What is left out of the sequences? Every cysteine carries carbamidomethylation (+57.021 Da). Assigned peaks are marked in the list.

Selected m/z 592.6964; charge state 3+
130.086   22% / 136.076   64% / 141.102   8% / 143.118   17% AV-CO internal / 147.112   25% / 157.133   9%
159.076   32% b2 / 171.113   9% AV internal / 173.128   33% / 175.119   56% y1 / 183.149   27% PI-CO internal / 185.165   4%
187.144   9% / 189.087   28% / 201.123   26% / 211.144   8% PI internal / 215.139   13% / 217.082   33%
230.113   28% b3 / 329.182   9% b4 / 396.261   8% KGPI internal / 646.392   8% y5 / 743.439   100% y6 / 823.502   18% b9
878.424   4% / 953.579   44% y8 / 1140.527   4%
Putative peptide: TGAVVKGPIPLPTKIER (strong)
Modifications: none; Theoretical neutral mass: 1775.0669 Da; Mass error: +0.3 ppm; Explained intensity: 56%; Backbone bonds with an ion: 7 of 16; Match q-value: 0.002

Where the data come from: The protease here was trypsin. The experiment used Q Exactive as its mass spectrometer.